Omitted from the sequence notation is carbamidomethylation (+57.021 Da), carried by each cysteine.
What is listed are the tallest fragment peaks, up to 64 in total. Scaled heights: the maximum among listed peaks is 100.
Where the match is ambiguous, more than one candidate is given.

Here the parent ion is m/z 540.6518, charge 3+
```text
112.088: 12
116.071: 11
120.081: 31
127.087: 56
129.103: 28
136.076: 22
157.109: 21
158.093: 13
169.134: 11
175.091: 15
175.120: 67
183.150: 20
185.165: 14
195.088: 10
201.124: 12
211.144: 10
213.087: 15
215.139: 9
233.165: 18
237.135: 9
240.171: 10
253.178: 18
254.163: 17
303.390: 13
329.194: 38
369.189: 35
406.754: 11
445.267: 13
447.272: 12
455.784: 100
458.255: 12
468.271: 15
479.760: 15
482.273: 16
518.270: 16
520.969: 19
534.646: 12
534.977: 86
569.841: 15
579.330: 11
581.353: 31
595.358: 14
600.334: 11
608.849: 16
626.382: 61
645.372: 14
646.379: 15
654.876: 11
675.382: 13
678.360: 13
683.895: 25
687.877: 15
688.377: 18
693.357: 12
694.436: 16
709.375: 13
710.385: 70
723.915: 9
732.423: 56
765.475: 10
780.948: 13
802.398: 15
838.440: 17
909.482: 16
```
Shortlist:
* RPDILDQALLRPGR (prob. 0.99)
Modified residues: none
Chemical formula: C70H122N24O20
Monoisotopic mass: 1618.9267 Da
Intensity explained: 61%
Measured neutral mass: 1618.934 Da
Order taken from the database: L9-R11, P12-G13
Identified fragments: R-NH3 immonium at 112.088, y1-H2O at 157.109, y1-NH3 at 158.093, y1 at 175.120, int(PD) at 213.087, b2-NH3 at 237.135, b2 at 254.163, y3 at 329.194, b3 at 369.189, y8-NH3 2+ at 447.272, y8 2+ at 455.784, y4-NH3 at 468.271, b4 at 482.273, p-H2O 3+ at 534.646, p-NH3 3+ at 534.977, y10 2+ at 569.841, y5-NH3 at 581.353, b5 at 595.358, y11 2+ at 626.382, b11 2+ at 646.379, y12-NH3 2+ at 675.382, y12 2+ at 683.895, b6-NH3 at 693.357, y6-NH3 at 694.436, b6 at 710.385, y13-NH3 2+ at 723.915, y13 2+ at 732.423, y7-NH3 at 765.475, b7 at 838.440, b8 at 909.482

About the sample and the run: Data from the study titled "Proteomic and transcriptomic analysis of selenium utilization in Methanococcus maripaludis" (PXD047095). This sample is of Methanococcus maripaludis origin. The digestion used trypsin. MS2 spectra: HCD, acquired on Q Exactive.